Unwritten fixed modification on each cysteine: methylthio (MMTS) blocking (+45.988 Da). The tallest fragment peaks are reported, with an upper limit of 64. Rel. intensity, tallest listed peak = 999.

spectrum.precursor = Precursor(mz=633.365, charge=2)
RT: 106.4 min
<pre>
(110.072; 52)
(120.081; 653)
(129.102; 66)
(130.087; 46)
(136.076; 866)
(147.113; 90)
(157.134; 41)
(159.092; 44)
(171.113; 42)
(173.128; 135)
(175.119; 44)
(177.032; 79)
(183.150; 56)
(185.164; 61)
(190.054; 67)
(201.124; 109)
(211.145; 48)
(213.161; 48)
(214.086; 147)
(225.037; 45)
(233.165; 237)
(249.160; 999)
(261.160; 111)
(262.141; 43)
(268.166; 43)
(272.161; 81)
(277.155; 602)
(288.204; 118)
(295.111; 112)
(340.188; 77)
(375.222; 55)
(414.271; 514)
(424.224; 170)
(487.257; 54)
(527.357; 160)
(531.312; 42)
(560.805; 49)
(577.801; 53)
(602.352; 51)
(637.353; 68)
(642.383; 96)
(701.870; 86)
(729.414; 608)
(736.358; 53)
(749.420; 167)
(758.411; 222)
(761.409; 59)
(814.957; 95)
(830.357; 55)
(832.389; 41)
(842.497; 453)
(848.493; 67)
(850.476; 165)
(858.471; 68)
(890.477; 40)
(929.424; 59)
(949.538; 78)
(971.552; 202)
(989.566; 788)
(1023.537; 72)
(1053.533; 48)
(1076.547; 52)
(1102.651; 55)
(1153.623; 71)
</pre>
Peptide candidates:
- YLFLSDLPGIK	firm
Mods: none
Calculated monoisotopic mass: 1264.7067 Da
From protein: ATP synthase subunit s, mitochondrial (Dmac2l, Q5XIM4)
Location: 167-177
Precursor neutral mass: 1264.715 Da
Identified fragments:
ion	m/z
y1	147.113
y4	414.271
y5	527.357
y6	642.383
y7	729.414
y8	842.497
y9	989.566
y10	1102.651
b2	277.155
b3	424.224
y1-H2O	129.102
y1-NH3	130.087
y9-H2O	971.552
a2	249.160
int. GI	171.113
int. LS-CO	173.128
int. LP-CO	183.150
int. LS	201.124
int. LP	211.145
int. LF-CO	233.165
int. LF	261.160
int. LPG	268.166
imm F	120.081
imm Y	136.076

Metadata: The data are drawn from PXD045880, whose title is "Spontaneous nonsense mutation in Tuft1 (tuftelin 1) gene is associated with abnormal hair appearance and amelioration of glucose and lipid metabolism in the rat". The analysed material came from Rattus norvegicus. Liver powder solubilised in 1% SDS, reduced with TCEP, alkylated with MMTS, SP4 cleanup, Lys-C/trypsin digestion, C18 desalting; 50 cm C18 nanoLC, 120 min gradient, Orbitrap Exploris 480 DDA with FAIMS (-40/-60 V). Digest: trypsin. Instrument = Orbitrap Exploris 480; fragmentation = HCD.